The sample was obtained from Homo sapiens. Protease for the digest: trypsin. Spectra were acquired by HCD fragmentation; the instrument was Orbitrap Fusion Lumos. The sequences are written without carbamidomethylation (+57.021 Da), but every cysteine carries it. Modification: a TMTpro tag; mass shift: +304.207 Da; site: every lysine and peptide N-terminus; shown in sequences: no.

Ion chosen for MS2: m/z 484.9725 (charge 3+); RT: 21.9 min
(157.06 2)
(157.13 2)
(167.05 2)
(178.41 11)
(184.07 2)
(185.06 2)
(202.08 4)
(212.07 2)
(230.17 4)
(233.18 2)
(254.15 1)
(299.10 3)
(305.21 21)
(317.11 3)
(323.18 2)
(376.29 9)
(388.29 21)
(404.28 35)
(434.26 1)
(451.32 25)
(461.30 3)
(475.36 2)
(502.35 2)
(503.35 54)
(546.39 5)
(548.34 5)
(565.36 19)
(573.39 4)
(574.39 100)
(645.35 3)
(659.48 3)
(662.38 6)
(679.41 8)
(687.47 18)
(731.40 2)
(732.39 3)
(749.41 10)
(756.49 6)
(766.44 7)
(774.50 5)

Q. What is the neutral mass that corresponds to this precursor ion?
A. In daltons, 1451.896, from (m/z − 1.00728) × 3.

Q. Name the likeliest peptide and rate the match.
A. {"VVALSNNK": 0.99}

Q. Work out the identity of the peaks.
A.
184.07 internal SN-18
202.08 internal SN
305.21 whole tag
376.29 a1
404.28 b1
451.32 y1
475.36 a2
503.35 b2
546.39 a3
548.34 y2-17
565.36 y2
574.39 b3
659.48 a4
662.38 y3-17
679.41 y3
687.47 b4
749.41 y4-17
756.49 b5-18
766.44 y4
774.50 b5

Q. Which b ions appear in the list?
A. b1, b2, b3, b4 and b5.

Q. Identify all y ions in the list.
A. y1, y2, y3 and y4.

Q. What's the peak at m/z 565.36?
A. m/z 565.36, ion y2, the last 2 residues (NK), charge 1+.

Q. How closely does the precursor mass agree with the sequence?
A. A theoretical m/z of 484.9725 puts the error at 0.0 ppm.